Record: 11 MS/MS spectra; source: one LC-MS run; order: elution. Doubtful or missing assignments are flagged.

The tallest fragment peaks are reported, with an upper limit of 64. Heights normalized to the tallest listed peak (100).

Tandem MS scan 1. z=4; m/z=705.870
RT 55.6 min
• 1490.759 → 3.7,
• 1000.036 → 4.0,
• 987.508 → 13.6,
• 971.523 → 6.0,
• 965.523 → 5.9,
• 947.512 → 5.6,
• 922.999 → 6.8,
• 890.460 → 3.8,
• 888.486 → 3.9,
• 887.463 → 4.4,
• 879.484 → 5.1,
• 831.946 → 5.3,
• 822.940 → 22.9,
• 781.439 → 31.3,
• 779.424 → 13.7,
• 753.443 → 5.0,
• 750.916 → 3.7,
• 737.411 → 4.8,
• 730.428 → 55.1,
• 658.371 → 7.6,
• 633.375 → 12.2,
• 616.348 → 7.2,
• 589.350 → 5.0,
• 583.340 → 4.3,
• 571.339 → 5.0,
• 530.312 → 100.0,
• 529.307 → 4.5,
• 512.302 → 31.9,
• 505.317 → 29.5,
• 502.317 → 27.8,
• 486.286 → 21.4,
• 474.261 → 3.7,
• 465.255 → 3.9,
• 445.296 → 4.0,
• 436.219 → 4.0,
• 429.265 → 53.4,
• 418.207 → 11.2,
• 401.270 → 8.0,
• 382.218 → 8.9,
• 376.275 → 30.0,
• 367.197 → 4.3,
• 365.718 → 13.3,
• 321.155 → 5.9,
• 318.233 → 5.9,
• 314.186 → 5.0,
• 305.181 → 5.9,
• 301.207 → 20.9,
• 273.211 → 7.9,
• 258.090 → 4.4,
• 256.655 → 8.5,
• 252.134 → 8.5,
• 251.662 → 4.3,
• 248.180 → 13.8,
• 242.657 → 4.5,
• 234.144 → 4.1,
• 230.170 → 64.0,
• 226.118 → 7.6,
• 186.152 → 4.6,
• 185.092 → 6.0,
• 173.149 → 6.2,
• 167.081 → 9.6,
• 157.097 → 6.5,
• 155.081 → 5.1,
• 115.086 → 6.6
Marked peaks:
376.275	y1
505.317	y2
633.375	y3
730.428	y4
365.718	y4++
890.460	y5
987.508	y6
301.207	b1
429.265	b2
530.312	b3
781.439	b6
965.523	b8
616.348	y3-NH3
750.916	y9-H3PO4++
779.424	y10-H3PO4++
822.940	y11-H3PO4++
879.484	y12-H3PO4++
922.999	y13-H3PO4++
971.523	y14-H3PO4++
1000.036	y15-H3PO4++
512.302	b3-H2O
947.512	b8-H2O
273.211	a1
401.270	a2
502.317	a3
753.443	a6
155.081	internal PG
157.097	internal PS-CO
167.081	internal PS-H2O
185.092	internal PS
226.118	internal PQ
252.134	internal PPG
258.090	internal PC[+57.0215]
436.219	internal PPGPS
445.296	internal SK[+229.1629]
589.350	internal SGSK[+229.1629]
230.170	intact tag
Top candidate: [+229.1629]-AQTPPGPSLSGSK[+229.1629]S[+79.9663]PC[+57.0215]PQEK[+229.1629], more likely than not, 75%; [+229.1629]-AQTPPGPSLSGS[+79.9663]K[+229.1629]SPC[+57.0215]PQEK[+229.1629], less likely, 20%
Positional isomers that this scan does not fully resolve.
Measured neutral mass: 2819.451 Da

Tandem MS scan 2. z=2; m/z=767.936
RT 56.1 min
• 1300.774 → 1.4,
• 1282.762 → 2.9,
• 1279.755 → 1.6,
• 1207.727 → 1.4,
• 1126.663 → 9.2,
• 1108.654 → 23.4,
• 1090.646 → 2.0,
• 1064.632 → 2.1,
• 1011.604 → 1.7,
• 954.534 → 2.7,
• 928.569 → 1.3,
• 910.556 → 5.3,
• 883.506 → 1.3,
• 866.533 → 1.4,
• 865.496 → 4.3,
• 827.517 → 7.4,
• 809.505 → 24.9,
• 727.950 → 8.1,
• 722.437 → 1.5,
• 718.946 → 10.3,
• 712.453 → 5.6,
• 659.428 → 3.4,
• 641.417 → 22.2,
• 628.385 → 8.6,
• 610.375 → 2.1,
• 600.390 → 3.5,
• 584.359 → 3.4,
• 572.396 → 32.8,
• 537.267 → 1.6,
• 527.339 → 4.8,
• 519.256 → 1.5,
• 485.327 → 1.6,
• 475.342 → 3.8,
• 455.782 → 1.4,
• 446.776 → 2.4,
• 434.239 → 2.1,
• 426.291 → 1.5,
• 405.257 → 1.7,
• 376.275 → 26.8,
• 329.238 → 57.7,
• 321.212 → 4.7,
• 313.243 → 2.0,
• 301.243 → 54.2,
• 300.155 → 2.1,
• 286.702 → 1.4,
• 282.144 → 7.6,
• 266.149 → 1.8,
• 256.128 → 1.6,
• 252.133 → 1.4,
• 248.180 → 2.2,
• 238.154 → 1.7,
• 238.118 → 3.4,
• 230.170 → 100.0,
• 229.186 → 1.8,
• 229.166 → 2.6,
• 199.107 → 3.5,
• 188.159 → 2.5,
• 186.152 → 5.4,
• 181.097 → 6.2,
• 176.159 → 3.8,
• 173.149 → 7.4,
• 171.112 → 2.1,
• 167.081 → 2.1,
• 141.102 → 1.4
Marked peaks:
376.275	y1
475.342	y2
572.396	y3
329.238	b1
426.291	b2
527.339	b3
628.385	b4
641.417	y4-H3PO4
712.453	y5-H3PO4
809.505	y6-H3PO4
405.257	y6-H3PO4++
910.556	y7-H3PO4
455.782	y7-H3PO4++
1011.604	y8-H3PO4
1108.654	y9-H3PO4
610.375	b4-H2O
865.496	b7-H3PO4
301.243	a1
600.390	a4
718.946	prec-H3PO4++
171.112	internal PT-CO
181.097	internal PT-H2O
199.107	internal PT
282.144	internal PTT-H2O
300.155	internal PTT
230.170	intact tag
Top candidate: [+229.1629]-VPTTPAS[+79.9663]PVK[+229.1629], almost certain, 99%
Molecular formula: C61[13C]8H118N13[15N]2O21P
Calculated monoisotopic mass: 1533.8573 Da
Measured neutral mass: 1533.857 Da

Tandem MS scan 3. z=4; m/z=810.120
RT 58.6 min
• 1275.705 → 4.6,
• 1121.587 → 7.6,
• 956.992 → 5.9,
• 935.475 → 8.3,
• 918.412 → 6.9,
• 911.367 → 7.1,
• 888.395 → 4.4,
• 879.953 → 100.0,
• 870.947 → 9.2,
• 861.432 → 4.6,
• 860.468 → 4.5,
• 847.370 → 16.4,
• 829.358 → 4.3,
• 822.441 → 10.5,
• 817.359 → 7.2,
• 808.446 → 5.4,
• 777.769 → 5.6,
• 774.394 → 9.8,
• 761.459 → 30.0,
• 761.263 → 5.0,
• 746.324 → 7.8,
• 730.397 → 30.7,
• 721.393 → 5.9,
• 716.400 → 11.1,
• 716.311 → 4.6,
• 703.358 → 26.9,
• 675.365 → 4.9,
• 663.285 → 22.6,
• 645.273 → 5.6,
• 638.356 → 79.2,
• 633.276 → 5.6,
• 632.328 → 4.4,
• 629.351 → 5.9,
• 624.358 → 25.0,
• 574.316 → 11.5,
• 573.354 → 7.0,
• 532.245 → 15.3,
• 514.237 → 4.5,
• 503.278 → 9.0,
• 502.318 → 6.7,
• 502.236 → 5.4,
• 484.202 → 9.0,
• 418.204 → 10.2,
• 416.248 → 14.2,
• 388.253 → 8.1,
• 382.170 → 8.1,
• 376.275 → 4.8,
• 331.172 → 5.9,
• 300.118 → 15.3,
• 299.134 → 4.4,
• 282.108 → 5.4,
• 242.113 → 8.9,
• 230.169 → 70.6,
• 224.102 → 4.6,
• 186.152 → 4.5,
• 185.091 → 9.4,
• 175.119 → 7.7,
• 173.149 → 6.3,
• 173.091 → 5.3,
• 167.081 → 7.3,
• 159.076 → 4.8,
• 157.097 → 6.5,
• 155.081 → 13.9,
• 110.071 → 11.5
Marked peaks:
175.119	y1
761.263	y6
416.248	b1
503.278	b2
574.316	b3
703.358	b4
774.394	b5
861.432	b6
1275.705	b8
638.356	b8++
730.397	b10++
822.441	b12++
879.953	b13++
956.992	b15++
331.172	y3-H3PO4
418.204	y4-H3PO4
532.245	y5-H3PO4
663.285	y6-H3PO4
911.367	y8-H3PO4
629.351	b8-H2O++
721.393	b10-H2O++
870.947	b13-H2O++
388.253	a1
675.365	a4
155.081	internal PG
157.097	internal PS-CO
159.076	internal SA
167.081	internal PS-H2O
173.091	internal TA
185.091	internal PS
224.102	internal PGS-H2O
242.113	internal PGS
282.108	internal PSD-H2O
299.134	internal PGSG
300.118	internal PSD
484.202	internal PSPSD
502.318	internal SGK[+229.1629]
573.354	internal ASGK[+229.1629]
230.169	intact tag
Top candidate: [+229.1629]-WSAEASGK[+229.1629]PSPSDPGSGTATM[+15.9949]MNSS[+79.9663]SR, about even, 45%; [+229.1629]-WSAEASGK[+229.1629]PSPSDPGSGTATM[+15.9949]MNSSS[+79.9663]R, about even, 45%; [+229.1629]-WSAEASGK[+229.1629]PSPSDPGSGTATM[+15.9949]MNS[+79.9663]SSR, less likely, 10%
Positional isomers that this scan does not fully resolve.
Measured neutral mass: 3236.451 Da

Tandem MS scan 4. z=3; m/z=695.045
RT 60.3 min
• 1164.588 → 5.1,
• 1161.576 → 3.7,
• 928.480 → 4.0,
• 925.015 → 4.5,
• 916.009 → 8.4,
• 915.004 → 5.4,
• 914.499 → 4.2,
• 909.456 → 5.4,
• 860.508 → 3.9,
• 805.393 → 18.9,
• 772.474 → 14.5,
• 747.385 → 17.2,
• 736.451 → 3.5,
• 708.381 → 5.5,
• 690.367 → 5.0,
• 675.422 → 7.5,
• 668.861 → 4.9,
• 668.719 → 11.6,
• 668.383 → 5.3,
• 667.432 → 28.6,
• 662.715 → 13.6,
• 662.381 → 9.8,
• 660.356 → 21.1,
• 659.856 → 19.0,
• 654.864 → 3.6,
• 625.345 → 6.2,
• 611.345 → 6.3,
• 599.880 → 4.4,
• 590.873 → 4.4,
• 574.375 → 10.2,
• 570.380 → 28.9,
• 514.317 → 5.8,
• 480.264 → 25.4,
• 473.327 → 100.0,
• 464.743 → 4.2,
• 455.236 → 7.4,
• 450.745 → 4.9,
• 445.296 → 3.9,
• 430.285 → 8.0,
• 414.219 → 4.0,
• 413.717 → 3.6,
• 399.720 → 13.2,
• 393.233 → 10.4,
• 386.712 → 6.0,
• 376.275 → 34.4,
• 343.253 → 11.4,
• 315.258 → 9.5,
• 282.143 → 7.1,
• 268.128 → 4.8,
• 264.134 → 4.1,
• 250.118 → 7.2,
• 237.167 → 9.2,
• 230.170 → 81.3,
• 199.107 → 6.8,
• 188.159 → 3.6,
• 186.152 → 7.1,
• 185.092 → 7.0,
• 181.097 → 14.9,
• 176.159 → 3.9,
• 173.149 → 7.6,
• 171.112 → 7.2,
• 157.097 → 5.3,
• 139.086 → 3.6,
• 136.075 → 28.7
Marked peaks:
376.275	y1
473.327	y2
237.167	y2++
570.380	y3
667.432	y4
343.253	b1
430.285	b2
690.367	b4
805.393	b5
625.345	b7++
736.451	y5-H3PO4
590.873	y7-H3PO4++
659.856	b8-H3PO4++
708.381	b9-H3PO4++
315.258	a1
662.381	prec-H3PO4+++
230.170	intact tag
660.356	b8-H3PO4++ iso1
662.715	prec-H3PO4+++ iso1
Top candidate: [+229.1629]-LSMEDSK[+229.1629]S[+79.9663]PPPK[+229.1629], almost certain, 98%
Molecular formula: C80[13C]12H155N17[15N]3O29PS
Calculated monoisotopic mass: 2082.1041 Da
Measured neutral mass: 2082.113 Da

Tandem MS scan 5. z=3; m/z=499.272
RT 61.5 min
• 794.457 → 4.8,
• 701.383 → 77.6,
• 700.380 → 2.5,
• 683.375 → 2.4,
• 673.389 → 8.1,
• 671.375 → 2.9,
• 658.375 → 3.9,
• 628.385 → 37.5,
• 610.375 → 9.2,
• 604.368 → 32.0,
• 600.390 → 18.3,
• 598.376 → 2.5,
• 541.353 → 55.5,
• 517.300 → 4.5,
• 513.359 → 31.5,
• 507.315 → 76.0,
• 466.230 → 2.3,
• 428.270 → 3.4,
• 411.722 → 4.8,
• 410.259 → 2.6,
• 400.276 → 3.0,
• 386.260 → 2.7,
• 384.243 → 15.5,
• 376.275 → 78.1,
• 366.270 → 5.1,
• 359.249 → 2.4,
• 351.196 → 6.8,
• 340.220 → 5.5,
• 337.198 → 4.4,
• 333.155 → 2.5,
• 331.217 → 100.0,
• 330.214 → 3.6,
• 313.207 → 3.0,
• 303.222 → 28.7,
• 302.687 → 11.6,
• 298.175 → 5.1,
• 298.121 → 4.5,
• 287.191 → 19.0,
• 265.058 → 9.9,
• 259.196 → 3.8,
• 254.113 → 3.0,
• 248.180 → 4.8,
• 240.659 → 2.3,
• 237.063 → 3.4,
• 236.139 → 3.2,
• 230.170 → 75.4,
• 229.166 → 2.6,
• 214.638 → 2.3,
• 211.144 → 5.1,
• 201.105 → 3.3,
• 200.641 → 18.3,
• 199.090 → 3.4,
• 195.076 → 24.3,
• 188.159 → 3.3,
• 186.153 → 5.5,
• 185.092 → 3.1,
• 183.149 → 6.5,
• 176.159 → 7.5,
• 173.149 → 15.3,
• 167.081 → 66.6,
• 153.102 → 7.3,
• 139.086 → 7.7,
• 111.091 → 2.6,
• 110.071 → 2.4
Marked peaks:
376.275	y1
507.315	y2
604.368	y3
302.687	y3++
331.217	b1
428.270	b2
541.353	b3
628.385	b4
359.249	y1-NH3
673.389	y4-H3PO4
337.198	y4-H3PO4++
410.259	b2-H2O
610.375	b4-H2O
794.457	b6-H3PO4
303.222	a1
400.276	a2
513.359	a3
600.390	a4
167.081	internal SP-H2O
183.149	internal PL-CO
185.092	internal SP
211.144	internal PL
237.063	internal PS[+79.9663]-CO
265.058	internal PS[+79.9663]
298.175	internal PLS
230.170	intact tag
Top candidate: [+229.1629]-TPLSPS[+79.9663]PMK[+229.1629], almost certain, 99%
Molecular formula: C58[13C]8H113N12[15N]2O20PS
Calculated monoisotopic mass: 1494.7923 Da
Measured neutral mass: 1494.794 Da

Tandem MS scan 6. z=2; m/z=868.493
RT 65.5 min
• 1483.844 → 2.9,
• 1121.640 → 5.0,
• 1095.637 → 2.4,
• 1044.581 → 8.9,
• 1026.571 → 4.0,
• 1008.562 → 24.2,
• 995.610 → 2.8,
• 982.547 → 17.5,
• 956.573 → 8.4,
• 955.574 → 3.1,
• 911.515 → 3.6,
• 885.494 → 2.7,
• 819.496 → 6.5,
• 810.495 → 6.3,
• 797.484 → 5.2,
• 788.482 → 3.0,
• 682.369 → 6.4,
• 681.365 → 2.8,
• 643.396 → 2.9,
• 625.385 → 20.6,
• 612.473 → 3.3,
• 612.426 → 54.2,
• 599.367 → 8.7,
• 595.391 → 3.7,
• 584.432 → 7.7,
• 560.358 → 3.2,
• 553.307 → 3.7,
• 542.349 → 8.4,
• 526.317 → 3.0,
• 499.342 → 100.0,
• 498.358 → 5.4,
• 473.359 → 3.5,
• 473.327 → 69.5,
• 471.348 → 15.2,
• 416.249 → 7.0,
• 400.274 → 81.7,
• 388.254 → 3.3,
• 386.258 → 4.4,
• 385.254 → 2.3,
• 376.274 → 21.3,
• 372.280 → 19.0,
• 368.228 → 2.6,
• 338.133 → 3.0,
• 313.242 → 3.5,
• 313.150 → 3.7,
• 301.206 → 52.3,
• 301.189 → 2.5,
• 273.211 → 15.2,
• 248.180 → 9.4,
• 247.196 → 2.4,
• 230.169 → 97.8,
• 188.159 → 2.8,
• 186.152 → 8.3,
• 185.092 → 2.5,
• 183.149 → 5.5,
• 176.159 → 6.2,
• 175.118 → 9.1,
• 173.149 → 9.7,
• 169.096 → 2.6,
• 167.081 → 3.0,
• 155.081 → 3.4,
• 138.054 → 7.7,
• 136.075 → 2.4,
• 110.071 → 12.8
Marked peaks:
376.274	y1
473.327	y2
560.358	y3
301.206	b1
400.274	b2
499.342	b3
612.426	b4
995.610	b9
542.349	y3-H2O
643.396	y4-H3PO4
1026.571	y9-H3PO4
273.211	a1
372.280	a2
471.348	a3
584.432	a4
819.496	prec-H3PO4++
155.081	internal PG
167.081	internal SP-H2O
185.092	internal SP
313.150	internal PGGT
230.169	intact tag
Top candidate: [+229.1629]-AVVLPGGTAT[+79.9663]SPK[+229.1629], about even, 60%; [+229.1629]-AVVLPGGTATS[+79.9663]PK[+229.1629], less likely, 35%
Positional isomers that this scan does not fully resolve.
Measured neutral mass: 1734.971 Da

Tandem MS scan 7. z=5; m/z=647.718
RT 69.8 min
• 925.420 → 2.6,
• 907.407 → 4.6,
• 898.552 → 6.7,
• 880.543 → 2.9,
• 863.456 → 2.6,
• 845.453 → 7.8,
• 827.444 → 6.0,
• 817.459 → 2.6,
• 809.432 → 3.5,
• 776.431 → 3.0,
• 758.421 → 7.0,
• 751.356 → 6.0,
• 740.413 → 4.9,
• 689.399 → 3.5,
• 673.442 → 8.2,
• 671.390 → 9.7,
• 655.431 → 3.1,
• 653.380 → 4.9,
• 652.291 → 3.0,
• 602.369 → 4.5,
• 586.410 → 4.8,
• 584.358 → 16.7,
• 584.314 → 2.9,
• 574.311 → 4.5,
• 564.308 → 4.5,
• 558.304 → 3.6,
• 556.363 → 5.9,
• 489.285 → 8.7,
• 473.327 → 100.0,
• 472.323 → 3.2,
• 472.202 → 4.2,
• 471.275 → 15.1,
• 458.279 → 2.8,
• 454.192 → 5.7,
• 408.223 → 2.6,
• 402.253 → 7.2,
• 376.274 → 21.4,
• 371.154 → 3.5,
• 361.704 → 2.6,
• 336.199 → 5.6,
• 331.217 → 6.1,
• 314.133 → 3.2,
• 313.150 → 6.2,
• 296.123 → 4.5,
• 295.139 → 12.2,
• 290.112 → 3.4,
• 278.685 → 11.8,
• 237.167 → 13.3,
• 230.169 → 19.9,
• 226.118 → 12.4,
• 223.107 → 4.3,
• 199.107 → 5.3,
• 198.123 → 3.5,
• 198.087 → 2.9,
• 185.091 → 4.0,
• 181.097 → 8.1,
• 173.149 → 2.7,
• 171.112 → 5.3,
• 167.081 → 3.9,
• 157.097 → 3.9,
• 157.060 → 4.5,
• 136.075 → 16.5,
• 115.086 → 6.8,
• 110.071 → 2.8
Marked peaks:
376.274	y1
473.327	y2
237.167	y2++
586.410	y3
673.442	y4
898.552	y6
331.217	b1
402.253	b2
489.285	b3
602.369	b4
689.399	b5
776.431	b6
655.431	y4-H2O
880.543	y6-H2O
471.275	b3-H2O
584.358	b4-H2O
671.390	b5-H2O
758.421	b6-H2O
845.453	b7-H3PO4
925.420	b7-H2O
157.097	internal VG
167.081	internal PS-H2O
171.112	internal TP-CO
181.097	internal TP-H2O
185.091	internal PS
198.123	internal PQ-CO
199.107	internal TP
226.118	internal PQ
295.139	internal PQS-H2O
296.123	internal PSE-H2O
313.150	internal PQS
314.133	internal PSE
371.154	internal PSEG
472.202	internal PSEGT
136.075	immonium Y
230.169	intact tag
Top candidate: [+229.1629]-TASISSS[+79.9663]PSEGTPTVGSYGC[+57.0215]TPQSLPK[+229.1629], about even, 40%; [+229.1629]-TASISSSPSEGT[+79.9663]PTVGSYGC[+57.0215]TPQSLPK[+229.1629], less likely, 15%; [+229.1629]-TASISSSPSEGTPTVGSYGC[+57.0215]T[+79.9663]PQSLPK[+229.1629], less likely, 15%; anything else, less likely, 30%
Positional isomers that this scan does not fully resolve.
Measured neutral mass: 3233.554 Da

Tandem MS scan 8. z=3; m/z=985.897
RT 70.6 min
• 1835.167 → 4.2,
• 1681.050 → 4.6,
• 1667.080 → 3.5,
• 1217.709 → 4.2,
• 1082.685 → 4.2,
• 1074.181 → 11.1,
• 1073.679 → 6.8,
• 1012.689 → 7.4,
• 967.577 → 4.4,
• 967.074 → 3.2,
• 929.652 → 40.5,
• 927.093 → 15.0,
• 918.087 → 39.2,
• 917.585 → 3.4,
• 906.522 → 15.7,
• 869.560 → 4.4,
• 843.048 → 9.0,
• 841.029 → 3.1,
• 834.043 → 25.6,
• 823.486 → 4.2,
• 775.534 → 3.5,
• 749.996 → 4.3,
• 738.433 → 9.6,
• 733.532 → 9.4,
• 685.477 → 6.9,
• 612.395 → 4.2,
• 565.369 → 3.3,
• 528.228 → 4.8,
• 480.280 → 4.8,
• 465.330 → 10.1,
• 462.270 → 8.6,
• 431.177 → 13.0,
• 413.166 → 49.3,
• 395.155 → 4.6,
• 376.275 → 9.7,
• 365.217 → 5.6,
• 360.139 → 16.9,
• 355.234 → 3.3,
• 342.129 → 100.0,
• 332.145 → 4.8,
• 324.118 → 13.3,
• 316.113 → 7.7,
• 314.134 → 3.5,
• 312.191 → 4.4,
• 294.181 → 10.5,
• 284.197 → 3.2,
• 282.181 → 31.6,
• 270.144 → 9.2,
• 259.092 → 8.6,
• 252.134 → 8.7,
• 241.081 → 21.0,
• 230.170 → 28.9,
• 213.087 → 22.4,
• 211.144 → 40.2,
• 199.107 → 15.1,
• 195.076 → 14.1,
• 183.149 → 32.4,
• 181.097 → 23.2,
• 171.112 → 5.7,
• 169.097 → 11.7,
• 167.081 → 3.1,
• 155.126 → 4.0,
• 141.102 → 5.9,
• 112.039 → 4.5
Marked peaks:
376.275	y1
733.532	y2
929.652	y4
465.330	y4++
967.074	y11++
259.092	b2
360.139	b3
431.177	b4
528.228	b5
1012.689	y5-H3PO4
685.477	y6-H3PO4++
749.996	y7-H3PO4++
1667.080	y9-H3PO4
834.043	y9-H3PO4++
869.560	y10-H3PO4++
1835.167	y11-H3PO4
918.087	y11-H3PO4++
1073.679	y14-H3PO4++
241.081	b2-H2O
342.129	b3-H2O
413.166	b4-H2O
332.145	a3
141.102	internal AP-CO
169.097	internal AP
171.112	internal PT-CO
181.097	internal PT-H2O
183.149	internal PL-CO
199.107	internal PT
211.144	internal PL
252.134	internal TAP-H2O
270.144	internal TAP
282.181	internal APL
294.181	internal PTI-H2O
312.191	internal PTI
480.280	internal PLAPT
823.486	internal PAPAEK[+229.1629]
230.170	intact tag
967.577	y11++ iso1
1074.181	y14-H3PO4++ iso1
Top candidate: [+42.0106]-SETAPLAPTIPAPAEK[+229.1629]T[+79.9663]PVK[+229.1629]K[+229.1629], almost certain, 99%
Molecular formula: C123[13C]12H227N27[15N]3O40P
Calculated monoisotopic mass: 2954.6702 Da
Measured neutral mass: 2954.669 Da

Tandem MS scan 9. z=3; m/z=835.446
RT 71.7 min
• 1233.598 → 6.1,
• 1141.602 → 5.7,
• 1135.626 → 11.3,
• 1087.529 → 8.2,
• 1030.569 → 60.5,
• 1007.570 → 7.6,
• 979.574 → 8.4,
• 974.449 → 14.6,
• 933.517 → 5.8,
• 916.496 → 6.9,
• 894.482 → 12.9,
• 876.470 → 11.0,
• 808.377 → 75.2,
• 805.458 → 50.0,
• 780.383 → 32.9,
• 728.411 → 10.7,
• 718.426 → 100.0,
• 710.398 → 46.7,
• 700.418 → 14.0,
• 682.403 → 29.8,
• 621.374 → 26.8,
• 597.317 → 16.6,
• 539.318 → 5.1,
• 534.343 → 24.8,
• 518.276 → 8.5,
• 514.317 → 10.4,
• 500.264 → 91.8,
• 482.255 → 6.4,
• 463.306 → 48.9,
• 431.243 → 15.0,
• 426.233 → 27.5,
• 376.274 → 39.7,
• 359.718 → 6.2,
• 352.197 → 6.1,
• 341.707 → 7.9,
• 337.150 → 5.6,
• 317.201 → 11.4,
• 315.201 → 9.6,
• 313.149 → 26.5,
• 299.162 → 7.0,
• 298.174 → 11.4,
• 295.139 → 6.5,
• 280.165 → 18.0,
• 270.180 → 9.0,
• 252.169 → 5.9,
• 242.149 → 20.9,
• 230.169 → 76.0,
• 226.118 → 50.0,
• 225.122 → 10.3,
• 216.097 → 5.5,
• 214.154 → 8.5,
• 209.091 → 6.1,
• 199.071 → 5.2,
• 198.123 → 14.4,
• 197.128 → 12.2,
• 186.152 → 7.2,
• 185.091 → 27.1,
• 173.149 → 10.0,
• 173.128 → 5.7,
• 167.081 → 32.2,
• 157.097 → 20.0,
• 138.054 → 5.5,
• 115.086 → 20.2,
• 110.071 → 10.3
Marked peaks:
376.274	y1
463.306	y2
534.343	y3
621.374	y4
718.426	y5
359.718	y5++
805.458	y6
933.517	y7
1030.569	y8
317.201	b1
431.243	b2
808.377	b5
1233.598	b9
700.418	y5-H2O
916.496	y7-NH3
1141.602	y9-NH3
500.264	b3-H3PO4
597.317	b4-H3PO4
710.398	b5-H3PO4
894.482	b7-H3PO4
974.449	b7-H2O
1007.570	b8-H3PO4
1087.529	b8-H2O
1135.626	b9-H3PO4
780.383	a5
157.097	internal PS-CO
167.081	internal PS-H2O
185.091	internal PS
198.123	internal QP-CO
214.154	internal IQ-CO
216.097	internal QS
226.118	internal QP
242.149	internal IQ
280.165	internal LPS-H2O
295.139	internal PQS-H2O
298.174	internal LPS
313.149	internal PQS
426.233	internal PSIQ
539.318	internal PSIQL
230.169	intact tag
Top candidate: [+229.1629]-SNS[+79.9663]PLPSIQLQPQSPSASK[+229.1629], almost certain, 99%
Molecular formula: C100[13C]8H181N26[15N]2O37P
Calculated monoisotopic mass: 2503.3089 Da
Measured neutral mass: 2503.316 Da

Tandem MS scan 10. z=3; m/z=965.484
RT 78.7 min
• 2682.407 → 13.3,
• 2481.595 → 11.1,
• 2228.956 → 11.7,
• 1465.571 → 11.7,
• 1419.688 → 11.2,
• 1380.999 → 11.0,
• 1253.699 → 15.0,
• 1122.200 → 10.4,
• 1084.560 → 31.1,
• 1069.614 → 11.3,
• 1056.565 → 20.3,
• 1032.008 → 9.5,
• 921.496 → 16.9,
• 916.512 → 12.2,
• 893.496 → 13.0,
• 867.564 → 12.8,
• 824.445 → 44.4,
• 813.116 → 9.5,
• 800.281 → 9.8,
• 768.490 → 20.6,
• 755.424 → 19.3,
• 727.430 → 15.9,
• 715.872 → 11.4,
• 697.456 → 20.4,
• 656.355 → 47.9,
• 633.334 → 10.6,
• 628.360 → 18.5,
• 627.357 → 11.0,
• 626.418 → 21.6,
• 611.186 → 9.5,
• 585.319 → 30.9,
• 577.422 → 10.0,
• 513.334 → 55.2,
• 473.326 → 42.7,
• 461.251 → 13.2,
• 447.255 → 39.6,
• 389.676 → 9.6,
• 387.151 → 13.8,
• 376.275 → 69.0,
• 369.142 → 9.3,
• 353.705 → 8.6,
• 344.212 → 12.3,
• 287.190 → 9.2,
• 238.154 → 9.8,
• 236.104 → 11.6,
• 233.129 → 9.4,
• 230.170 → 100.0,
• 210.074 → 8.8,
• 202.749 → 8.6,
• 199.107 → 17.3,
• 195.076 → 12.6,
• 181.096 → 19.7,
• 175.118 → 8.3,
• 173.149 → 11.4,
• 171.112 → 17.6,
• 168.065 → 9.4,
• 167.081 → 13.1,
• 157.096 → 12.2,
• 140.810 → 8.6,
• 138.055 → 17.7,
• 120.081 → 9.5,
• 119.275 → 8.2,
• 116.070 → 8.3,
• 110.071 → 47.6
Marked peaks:
376.275	y1
513.334	y2
626.418	y3
697.456	y4
768.490	y5
867.564	y6
1069.614	y8
1253.699	y10
627.357	y10++
287.190	b1
344.212	b2
585.319	b5
656.355	b6
755.424	b7
824.445	b8-H3PO4
921.496	b9-H3PO4
1084.560	b10-H3PO4
628.360	a6
727.430	a7
171.112	internal AV
181.096	internal PT-H2O
199.107	internal PT
387.151	internal PSSD
110.071	immonium H
120.081	immonium F
230.170	intact tag
Top candidate: [+229.1629]-GGPGSAVS[+79.9663]PYPTFNPSSDVAALHK[+229.1629], almost certain, 99%
Molecular formula: C121[13C]8H199N30[15N]2O41P
Calculated monoisotopic mass: 2893.4417 Da
Measured neutral mass: 2893.430 Da

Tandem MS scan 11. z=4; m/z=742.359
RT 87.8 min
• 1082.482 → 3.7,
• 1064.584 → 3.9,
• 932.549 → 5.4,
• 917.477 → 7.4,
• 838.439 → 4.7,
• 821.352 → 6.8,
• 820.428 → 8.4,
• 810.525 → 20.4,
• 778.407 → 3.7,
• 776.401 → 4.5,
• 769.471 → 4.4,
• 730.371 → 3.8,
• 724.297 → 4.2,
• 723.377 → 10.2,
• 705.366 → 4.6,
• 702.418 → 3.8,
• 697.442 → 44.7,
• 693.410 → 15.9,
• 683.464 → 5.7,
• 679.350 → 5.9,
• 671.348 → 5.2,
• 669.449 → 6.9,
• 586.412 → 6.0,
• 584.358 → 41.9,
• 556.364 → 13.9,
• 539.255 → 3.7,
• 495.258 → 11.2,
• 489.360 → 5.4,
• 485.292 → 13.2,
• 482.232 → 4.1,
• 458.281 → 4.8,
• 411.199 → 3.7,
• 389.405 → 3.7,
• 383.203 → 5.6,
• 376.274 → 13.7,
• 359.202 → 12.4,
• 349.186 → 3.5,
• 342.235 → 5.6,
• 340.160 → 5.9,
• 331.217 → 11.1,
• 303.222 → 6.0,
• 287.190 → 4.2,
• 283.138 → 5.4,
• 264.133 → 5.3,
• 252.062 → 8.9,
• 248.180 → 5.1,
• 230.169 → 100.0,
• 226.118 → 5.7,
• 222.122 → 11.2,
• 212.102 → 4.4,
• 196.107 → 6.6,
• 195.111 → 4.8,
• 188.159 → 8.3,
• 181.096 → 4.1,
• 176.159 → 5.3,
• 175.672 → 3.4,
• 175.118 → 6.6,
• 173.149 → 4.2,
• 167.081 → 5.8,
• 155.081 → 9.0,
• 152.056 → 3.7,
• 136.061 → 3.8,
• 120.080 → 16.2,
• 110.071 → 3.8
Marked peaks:
175.118	y1
359.202	y3
724.297	y6
821.352	y7
331.217	b1
485.292	b3
584.358	b4
697.442	b5
810.525	b6
723.377	y7-H3PO4
820.428	y8-H3PO4
917.477	y9-H3PO4
303.222	a1
556.364	a4
669.449	a5
226.118	internal PGA
283.138	internal PGAG
340.160	internal PGAGG
411.199	internal PGAGGA
120.080	immonium F
230.169	intact tag
Top candidate: [+229.1629]-TPGVLLPGAGGAAGFGMTS[+79.9663]PPPPTS[+79.9663]PSR, more likely than not, 65%; [+229.1629]-TPGVLLPGAGGAAGFGMT[+79.9663]SPPPPTS[+79.9663]PSR, less likely, 15%; [+229.1629]-TPGVLLPGAGGAAGFGMTS[+79.9663]PPPPT[+79.9663]SPSR, less likely, 5%
Positional isomers that this scan does not fully resolve.
Measured neutral mass: 2965.407 Da

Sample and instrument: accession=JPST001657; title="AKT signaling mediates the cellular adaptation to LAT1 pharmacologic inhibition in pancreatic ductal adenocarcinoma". The sample was obtained from Homo sapiens. Digested with trypsin. Acquired on Q Exactive.